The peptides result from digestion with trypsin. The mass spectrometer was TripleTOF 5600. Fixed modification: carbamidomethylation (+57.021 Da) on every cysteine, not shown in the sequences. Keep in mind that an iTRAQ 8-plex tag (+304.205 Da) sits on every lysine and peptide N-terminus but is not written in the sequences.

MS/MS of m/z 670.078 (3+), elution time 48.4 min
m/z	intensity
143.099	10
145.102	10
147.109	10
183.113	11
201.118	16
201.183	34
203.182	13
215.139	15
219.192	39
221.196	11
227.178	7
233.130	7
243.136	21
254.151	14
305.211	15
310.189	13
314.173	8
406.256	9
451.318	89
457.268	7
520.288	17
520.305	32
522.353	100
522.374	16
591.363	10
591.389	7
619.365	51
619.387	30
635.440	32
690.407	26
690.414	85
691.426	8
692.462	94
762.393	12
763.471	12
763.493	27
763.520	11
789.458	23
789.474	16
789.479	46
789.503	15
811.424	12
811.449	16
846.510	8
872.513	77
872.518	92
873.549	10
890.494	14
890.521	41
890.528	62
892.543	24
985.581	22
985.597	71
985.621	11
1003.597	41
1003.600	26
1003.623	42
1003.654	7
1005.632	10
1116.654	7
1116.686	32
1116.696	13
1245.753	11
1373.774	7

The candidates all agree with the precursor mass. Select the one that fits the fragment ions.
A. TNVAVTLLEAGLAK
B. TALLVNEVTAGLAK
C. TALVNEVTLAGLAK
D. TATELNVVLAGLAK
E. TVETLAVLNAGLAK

Candidate A.

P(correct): 0.99
Peak annotations: {"int. TL": 215.139, "int. LE": 243.136, "cleaved tag": 305.211, "int. LEA": 314.173, "b1": 406.256, "y1": 451.318, "int. TLLE": 457.268, "b2": 520.305, "y2": 522.353, "b3": 619.365, "y3": 635.440, "b4": 690.407, "y4": 692.462, "y5": 763.493, "b5": 789.479, "b6-H2O": 872.513, "b6": 890.528, "y6": 892.543, "b7-H2O": 985.597, "b7": 1003.600, "y7": 1005.632, "b8": 1116.696, "b9": 1245.753, "b11": 1373.774}